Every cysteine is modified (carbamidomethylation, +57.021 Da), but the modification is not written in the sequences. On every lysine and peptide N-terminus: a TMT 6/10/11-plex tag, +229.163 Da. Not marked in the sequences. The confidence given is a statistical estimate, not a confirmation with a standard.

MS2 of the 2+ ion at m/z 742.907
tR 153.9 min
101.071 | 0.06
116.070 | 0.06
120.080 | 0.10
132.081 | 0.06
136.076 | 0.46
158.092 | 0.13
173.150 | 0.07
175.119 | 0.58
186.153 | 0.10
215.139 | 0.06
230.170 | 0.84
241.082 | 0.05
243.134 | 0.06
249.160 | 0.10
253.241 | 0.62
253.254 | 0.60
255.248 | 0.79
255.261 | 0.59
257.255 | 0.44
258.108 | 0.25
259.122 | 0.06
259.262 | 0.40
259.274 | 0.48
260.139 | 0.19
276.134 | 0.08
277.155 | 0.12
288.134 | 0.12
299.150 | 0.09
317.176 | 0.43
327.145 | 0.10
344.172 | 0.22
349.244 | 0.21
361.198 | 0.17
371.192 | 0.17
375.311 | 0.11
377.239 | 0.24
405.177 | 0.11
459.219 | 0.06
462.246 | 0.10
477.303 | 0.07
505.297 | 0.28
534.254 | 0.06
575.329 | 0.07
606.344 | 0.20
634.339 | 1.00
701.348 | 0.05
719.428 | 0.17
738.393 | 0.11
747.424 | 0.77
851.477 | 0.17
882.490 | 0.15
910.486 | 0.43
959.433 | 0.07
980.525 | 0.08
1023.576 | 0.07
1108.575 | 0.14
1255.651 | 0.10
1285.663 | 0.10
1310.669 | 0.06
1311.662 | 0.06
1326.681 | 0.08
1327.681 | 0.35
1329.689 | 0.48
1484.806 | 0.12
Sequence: FQELYITWR, probability 99%
Calculated mass: 1483.8026 Da
Matched intensity: 49%
Protein match: ADP/ATP translocase (MGAL_10B012675, A0A8B6GV47)
Neutral mass: 1483.799 Da
Residues whose order the peaks leave open: none
Assignments:
101.071 | 0.06 (imm. Q)
116.070 | 0.06 (unknown)
120.080 | 0.10 (imm. F)
132.081 | 0.06 (unknown)
136.076 | 0.46 (imm. Y)
158.092 | 0.13 (y1-NH3)
173.150 | 0.07 (unknown)
175.119 | 0.58 (y1)
186.153 | 0.10 (unknown)
215.139 | 0.06 (unknown)
230.170 | 0.84 (whole tag)
241.082 | 0.05 (unknown)
243.134 | 0.06 (unknown)
249.160 | 0.10 (unknown)
253.241 | 0.62 (unknown)
253.254 | 0.60 (unknown)
255.248 | 0.79 (unknown)
255.261 | 0.59 (unknown)
257.255 | 0.44 (unknown)
258.108 | 0.25 (unknown)
259.122 | 0.06 (unknown)
259.262 | 0.40 (unknown)
259.274 | 0.48 (unknown)
260.139 | 0.19 (unknown)
276.134 | 0.08 (unknown)
277.155 | 0.12 (unknown)
288.134 | 0.12 (unknown)
299.150 | 0.09 (unknown)
317.176 | 0.43 (unknown)
327.145 | 0.10 (unknown)
344.172 | 0.22 (y2-NH3)
349.244 | 0.21 (a1)
361.198 | 0.17 (y2)
371.192 | 0.17 (internal QEL)
375.311 | 0.11 (unknown)
377.239 | 0.24 (b1)
405.177 | 0.11 (unknown)
459.219 | 0.06 (unknown)
462.246 | 0.10 (y3)
477.303 | 0.07 (a2)
505.297 | 0.28 (b2)
534.254 | 0.06 (internal QELY)
575.329 | 0.07 (y4)
606.344 | 0.20 (a3)
634.339 | 1.00 (b3)
701.348 | 0.05 (unknown)
719.428 | 0.17 (a4)
738.393 | 0.11 (y5)
747.424 | 0.77 (b4)
851.477 | 0.17 (y6)
882.490 | 0.15 (a5)
910.486 | 0.43 (b5)
959.433 | 0.07 (unknown)
980.525 | 0.08 (y7)
1023.576 | 0.07 (b6)
1108.575 | 0.14 (y8)
1255.651 | 0.10 (unknown)
1285.663 | 0.10 (unknown)
1310.669 | 0.06 (unknown)
1311.662 | 0.06 (unknown)
1326.681 | 0.08 (unknown)
1327.681 | 0.35 (unknown)
1329.689 | 0.48 (unknown)
1484.806 | 0.12 (p)

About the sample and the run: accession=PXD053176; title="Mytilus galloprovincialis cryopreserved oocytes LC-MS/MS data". Origin (species): Mytilus galloprovincialis. Experimental condition: material: oocytes; multiplexed conditions: seawater control, DMSO 1.5 M, ethylene glycol 1.5 M, each cryoprotectant with flash freezing or monitored slow freezing; fraction: 7. Protein cleavage by trypsin. The data come from LTQ Orbitrap Elite.